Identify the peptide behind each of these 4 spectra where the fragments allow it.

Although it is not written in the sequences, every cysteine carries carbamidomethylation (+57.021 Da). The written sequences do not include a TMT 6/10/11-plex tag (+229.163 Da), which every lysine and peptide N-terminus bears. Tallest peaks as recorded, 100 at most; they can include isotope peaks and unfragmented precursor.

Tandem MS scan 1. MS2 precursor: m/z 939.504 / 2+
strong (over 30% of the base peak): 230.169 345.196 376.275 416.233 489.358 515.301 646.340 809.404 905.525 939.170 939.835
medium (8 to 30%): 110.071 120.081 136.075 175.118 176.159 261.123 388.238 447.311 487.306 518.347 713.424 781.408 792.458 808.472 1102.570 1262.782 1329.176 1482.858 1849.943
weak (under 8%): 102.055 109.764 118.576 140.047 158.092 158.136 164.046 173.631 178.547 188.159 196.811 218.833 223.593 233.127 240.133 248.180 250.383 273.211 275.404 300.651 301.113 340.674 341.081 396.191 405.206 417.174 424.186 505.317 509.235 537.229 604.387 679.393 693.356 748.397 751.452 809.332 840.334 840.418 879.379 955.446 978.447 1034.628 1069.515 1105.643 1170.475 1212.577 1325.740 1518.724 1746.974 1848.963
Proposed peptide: no peptide assigned
Observed mass: 1876.993 Da

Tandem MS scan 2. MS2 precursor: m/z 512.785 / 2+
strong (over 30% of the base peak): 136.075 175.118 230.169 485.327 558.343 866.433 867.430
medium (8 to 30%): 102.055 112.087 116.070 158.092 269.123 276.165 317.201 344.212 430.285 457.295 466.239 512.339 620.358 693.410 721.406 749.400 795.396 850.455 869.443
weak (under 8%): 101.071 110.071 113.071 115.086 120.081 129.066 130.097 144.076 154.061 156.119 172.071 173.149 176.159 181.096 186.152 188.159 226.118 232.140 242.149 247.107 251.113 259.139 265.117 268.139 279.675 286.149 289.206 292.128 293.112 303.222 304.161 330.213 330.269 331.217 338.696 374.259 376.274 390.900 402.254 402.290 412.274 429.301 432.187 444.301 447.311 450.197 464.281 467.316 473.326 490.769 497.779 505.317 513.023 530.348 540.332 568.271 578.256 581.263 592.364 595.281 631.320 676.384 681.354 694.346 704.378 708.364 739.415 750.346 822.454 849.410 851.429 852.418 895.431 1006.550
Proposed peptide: no confident match
Observed mass: 1023.555 Da

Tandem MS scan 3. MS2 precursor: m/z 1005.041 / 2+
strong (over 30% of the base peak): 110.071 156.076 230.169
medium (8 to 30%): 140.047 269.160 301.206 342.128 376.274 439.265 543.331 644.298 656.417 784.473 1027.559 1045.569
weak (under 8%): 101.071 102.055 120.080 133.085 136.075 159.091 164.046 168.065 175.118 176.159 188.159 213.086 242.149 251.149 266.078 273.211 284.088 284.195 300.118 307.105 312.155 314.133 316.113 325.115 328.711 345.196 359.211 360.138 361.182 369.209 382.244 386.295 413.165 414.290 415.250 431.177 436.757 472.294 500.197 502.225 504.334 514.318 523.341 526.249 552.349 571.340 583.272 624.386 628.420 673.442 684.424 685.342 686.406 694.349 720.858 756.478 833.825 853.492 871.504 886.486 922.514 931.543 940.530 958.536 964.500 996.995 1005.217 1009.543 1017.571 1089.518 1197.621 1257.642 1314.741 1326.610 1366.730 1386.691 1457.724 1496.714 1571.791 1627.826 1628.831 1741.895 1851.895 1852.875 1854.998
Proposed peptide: no reliable match
Observed mass: 2008.067 Da

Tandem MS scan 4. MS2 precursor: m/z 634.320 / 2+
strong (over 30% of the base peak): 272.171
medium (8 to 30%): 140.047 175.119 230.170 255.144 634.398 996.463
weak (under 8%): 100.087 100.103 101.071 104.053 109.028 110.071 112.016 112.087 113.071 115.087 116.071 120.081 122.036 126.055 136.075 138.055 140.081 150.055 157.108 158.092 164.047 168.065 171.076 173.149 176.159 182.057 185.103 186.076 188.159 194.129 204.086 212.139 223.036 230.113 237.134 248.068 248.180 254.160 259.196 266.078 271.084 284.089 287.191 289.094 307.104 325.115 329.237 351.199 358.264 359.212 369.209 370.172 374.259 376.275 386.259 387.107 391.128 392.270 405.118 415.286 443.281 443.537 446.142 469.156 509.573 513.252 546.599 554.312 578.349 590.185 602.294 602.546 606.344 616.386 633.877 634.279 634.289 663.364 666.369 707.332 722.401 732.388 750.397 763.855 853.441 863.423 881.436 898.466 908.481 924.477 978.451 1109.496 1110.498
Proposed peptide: GVGYGSMDPR, confident, 99%
Elemental formula: C51[13C]4H87N14[15N]O17S
Explained intensity: 66%
Bond coverage: 9 of 9
Observed mass: 1266.625 Da
Order taken from the database: none
Identified fragments:
y1 175.12
y2 272.17
b1 287.19
b2 386.26
b3 443.28
b4 606.34
b5 663.36
b6 750.40
b7 881.44
b8 996.46
y1-H2O 157.11
y1-NH3 158.09
y2-H2O 254.16
y2-NH3 255.14
y3-NH3 370.17
b6-H2O 732.39
b7-H2O 863.42
b8-H2O 978.45
a1 259.20
a2 358.26
a3 415.29
a4 578.35
a6 722.40
a7 853.44
int. GSMD 391.13
immonium M 104.05
immonium R-NH3 112.09
immonium Y 136.08
whole tag 230.17

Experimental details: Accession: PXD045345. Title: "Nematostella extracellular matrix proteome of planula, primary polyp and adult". Biological source: Nematostella vectensis. Digestion was done with trypsin. The spectra were recorded on Q Exactive.